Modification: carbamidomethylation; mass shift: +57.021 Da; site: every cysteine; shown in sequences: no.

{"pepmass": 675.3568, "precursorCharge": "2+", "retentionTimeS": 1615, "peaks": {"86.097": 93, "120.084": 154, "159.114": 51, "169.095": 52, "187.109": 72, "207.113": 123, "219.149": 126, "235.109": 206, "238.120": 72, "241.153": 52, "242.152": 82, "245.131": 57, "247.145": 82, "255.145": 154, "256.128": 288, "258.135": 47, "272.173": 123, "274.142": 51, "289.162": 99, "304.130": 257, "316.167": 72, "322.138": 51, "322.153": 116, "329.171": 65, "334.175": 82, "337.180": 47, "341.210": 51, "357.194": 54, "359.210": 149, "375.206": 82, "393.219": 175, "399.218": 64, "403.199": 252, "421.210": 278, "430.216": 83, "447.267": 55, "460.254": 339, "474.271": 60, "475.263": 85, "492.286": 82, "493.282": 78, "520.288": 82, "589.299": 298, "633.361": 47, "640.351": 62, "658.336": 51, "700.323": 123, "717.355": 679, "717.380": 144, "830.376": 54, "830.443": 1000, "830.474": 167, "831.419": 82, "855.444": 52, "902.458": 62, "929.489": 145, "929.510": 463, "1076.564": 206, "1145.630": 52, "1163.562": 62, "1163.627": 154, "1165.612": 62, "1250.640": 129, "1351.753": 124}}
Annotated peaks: 272.17 (y2); 359.21 (y3); 460.25 (y4); 589.30 (y5); 717.36 (y6); 830.44 (y7); 929.51 (y8); 1076.56 (y9); 1163.63 (y10); 1250.64 (y11); 187.11 (b2); 274.14 (b3); 421.21 (b4); 520.29 (b5); 633.36 (b6); 255.15 (y2-NH3); 700.32 (y6-NH3); 169.10 (b2-H2O); 256.13 (b3-H2O); 403.20 (b4-H2O); 159.11 (a2); 393.22 (a4); 492.29 (a5); 207.11 (int SF-CO); 219.15 (int FV-CO); 235.11 (int SF); 242.15 (int IQ); 247.15 (int FV); 316.17 (int SFV-H2O); 334.18 (int SFV); 86.10 (imm(L/I)); 120.08 (imm(F))
Candidate peptides:
- VSSFVIQETSPR 0.99
Monoisotopic mass: 1348.6987 Da; Backbone bonds with an ion: 10 of 11; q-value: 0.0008; Observed mass: 1348.699 Da; Order taken from the database: P11-R12

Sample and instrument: Source species: Schistosoma haematobium. Conditions of this sample: run type: fraction series; strain: Egyptian strain; extract: OFFGEL fraction, trypsin digest; fraction: 11. Digestion was done with trypsin. The instrument used was TripleTOF 5600.